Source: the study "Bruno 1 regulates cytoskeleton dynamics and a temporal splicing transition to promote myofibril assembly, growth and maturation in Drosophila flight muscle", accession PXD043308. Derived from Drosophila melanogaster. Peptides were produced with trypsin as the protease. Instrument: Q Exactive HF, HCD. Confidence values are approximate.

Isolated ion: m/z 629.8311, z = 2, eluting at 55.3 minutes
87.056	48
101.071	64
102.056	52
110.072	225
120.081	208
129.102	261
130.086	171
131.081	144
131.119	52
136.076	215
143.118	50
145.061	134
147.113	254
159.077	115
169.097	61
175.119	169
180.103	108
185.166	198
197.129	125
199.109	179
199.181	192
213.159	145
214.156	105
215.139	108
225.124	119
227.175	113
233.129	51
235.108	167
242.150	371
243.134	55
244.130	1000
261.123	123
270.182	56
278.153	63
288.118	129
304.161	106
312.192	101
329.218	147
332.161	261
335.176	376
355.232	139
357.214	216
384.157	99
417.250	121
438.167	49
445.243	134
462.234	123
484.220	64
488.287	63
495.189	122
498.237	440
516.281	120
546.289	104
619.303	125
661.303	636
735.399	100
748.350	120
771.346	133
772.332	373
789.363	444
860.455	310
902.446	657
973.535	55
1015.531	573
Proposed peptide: SGVLLQYYGMK
Confidence in the match: 0.99
Mods: none | Molecular formula: C58H91N13O16S | Theoretical neutral mass: 1257.6427 Da | Mass error: +3.9 ppm | Matched intensity: 62% | Specificity: one end was not made by the enzyme | Order not shown by the fragments: S1-G2
Explained peaks: 244.130: b3; 902.446: y7; 661.303: y5; 1015.531: y8; 789.363: y6; 498.237: y4; 335.176: y3; 772.332: y6-NH3; 242.150: internal-LQ; 129.102: y1-H2O; 147.113: y1; 357.214: b4; 136.076: immonium Y; 185.166: internal-VL-CO; 199.181: internal-LL-CO; 130.086: y1-NH3; 329.218: a4; 213.159: internal-VL; 355.232: internal-LLQ; 145.061: b2; 227.175: internal-LL; 214.156: internal-LQ-CO; 384.157: internal-YYG; 101.071: immonium Q; 278.153: y2; 270.182: internal-GVL